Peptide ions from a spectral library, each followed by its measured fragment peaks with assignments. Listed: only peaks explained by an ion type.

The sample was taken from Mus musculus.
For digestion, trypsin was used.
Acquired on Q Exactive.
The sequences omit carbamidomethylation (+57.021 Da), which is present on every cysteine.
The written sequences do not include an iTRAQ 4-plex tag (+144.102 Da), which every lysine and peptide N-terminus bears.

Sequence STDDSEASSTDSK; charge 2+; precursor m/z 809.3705
145.109  198 = tag ion
204.146  81 = a_1
232.141  214 = b_1
291.214  236 = y_1
378.247  999 = y_2
448.217  405 = b_3
493.273  145 = y_3
563.243  338 = b_4
594.325  114 = y_4
681.356  106 = y_5
768.388  210 = y_6
779.319  67 = b_6
839.424  193 = y_7
850.347  79 = b_7
1055.501  138 = y_9
1170.524  137 = y_10
Probability: 99%

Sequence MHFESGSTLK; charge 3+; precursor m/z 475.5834
102.055  56 = imm(E)
110.071  111 = imm(H)
120.081  592 = imm(F)
145.061  43 = int. SG
145.108  180 = tag ion
207.108  55 = b_2^2+
249.123  26 = int. FE-CO
257.139  23 = int. HF-CO
276.149  62 = b_1
277.119  25 = int. FE
280.642  64 = b_3^2+
285.135  32 = int. HF
291.214  999 = y_1
345.163  85 = b_4^2+
379.674  62 = b_5-H2O^2+
385.213  78 = a_2
388.678  44 = b_5^2+
404.299  615 = y_2
408.184  32 = b_6-H2O^2+
413.208  401 = b_2
417.189  24 = b_6^2+
451.701  21 = b_7-H2O^2+
505.346  109 = y_3
532.283  42 = a_3
560.277  66 = b_3
592.378  77 = y_4
649.400  66 = y_5
689.320  46 = b_4
736.438  66 = y_6
Probability: 99%

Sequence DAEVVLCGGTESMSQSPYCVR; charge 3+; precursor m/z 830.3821
104.053  34 = imm(M)
133.043  110 = imm(C(cam))
136.076  46 = imm(Y)
145.109  32 = tag ion
158.093  38 = y_1-NH3
175.119  220 = y_1
198.087  54 = int. SQ-H2O
216.098  82 = int. SQ
218.060  40 = int. CG
232.111  43 = int. CV-CO
233.128  52 = int. PY-CO
260.107  36 = int. CV
260.136  74 = b_1
261.123  38 = int. PY
274.187  61 = y_2
275.081  67 = int. CGG
331.174  57 = b_2
417.193  69 = y_3-NH3
421.154  87 = int. PYC
432.221  81 = a_3
434.218  78 = y_3
460.216  671 = b_3
531.290  114 = a_4
559.285  999 = b_4
597.282  72 = y_4
630.359  51 = a_5
658.353  821 = b_5
677.308  85 = y_5-NH3
694.334  411 = y_5
764.341  36 = y_6-NH3
771.438  238 = b_6
781.366  335 = y_6
892.401  56 = y_7-NH3
909.425  127 = y_7
931.472  45 = b_7
978.446  31 = y_8-H2O
979.435  34 = y_8-NH3
996.457  303 = y_8
1127.498  90 = y_9
1214.529  127 = y_10
1343.574  37 = y_11
Probability: 99%

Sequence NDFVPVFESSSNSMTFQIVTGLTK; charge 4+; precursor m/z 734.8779
101.071  26 = imm(Q)
102.055  28 = imm(E)
120.081  416 = imm(F)
145.109  124 = tag ion
169.134  51 = int. VP-CO
197.128  58 = int. VP
202.082  36 = int. SN
221.128  46 = int. TF-CO
249.123  66 = int. TF
276.134  71 = int. FQ
277.118  88 = int. FE
289.114  31 = int. SSN
291.215  369 = y_1
344.196  35 = int. FVP
374.179  185 = b_2
377.182  48 = int. TFQ
392.262  352 = y_2
473.239  68 = int. PVFE
493.253  61 = a_3
505.344  126 = y_3
521.248  436 = b_3
562.368  329 = y_4
592.322  100 = a_4
620.316  999 = b_4
645.405  43 = y_5-H2O
663.416  390 = y_5
717.368  67 = b_5
744.475  27 = y_6-H2O
762.485  215 = y_6
788.443  30 = a_6
816.436  327 = b_6
875.569  85 = y_7
963.507  57 = b_7
1003.628  31 = y_8
1092.547  39 = b_8
Probability: 99%

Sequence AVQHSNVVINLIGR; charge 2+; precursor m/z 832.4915
110.071  257 = imm(H)
145.108  336 = tag ion
158.092  105 = y_1-NH3
175.119  361 = y_1
188.151  293 = a_1
202.082  96 = int. SN
215.114  85 = y_2-NH3
216.146  850 = b_1
225.098  110 = int. HS
228.134  184 = int. VQ
232.140  175 = y_2
266.125  62 = int. QH
287.219  271 = a_2
301.150  175 = int. SNV
313.186  59 = int. NVV
315.214  691 = b_2
327.202  101 = int. VIN
328.198  70 = y_3-NH3
339.140  73 = int. HSN
341.218  160 = int. INL
345.224  136 = y_3
400.218  128 = int. SNVV
415.278  293 = a_3
438.209  149 = int. HSNV
440.741  248 = b_7^2+
443.273  999 = b_3
458.308  128 = y_4
490.276  159 = b_8^2+
552.338  203 = a_4
555.324  120 = y_5-NH3
572.351  208 = y_5
580.332  183 = b_4
667.366  76 = b_5
685.436  226 = y_6
781.408  161 = b_6
784.504  296 = y_7
880.475  149 = b_7
883.572  195 = y_8
979.544  84 = b_8
980.592  82 = y_9-NH3
997.615  347 = y_9
1067.630  65 = y_10-NH3
1084.646  965 = y_10
1204.688  84 = y_11-NH3
1221.705  656 = y_11
1332.740  119 = y_12-NH3
1349.764  237 = y_12
1448.834  124 = y_13
Probability: 99%

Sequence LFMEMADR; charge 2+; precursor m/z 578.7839
104.053  134 = imm(M)
120.081  553 = imm(F)
145.108  718 = tag ion
158.092  185 = y_1-NH3
175.119  999 = y_1
230.198  196 = a_1
258.193  292 = b_1
273.119  130 = y_2-NH3
344.156  92 = y_3-NH3
361.182  71 = y_3
405.261  198 = b_2
408.158  126 = int. FME
492.223  287 = y_4
621.267  194 = y_5
665.346  232 = b_4
752.307  371 = y_6
796.384  68 = b_5
797.394  68 = b_5 M+1
899.376  927 = y_7
Probability: 99%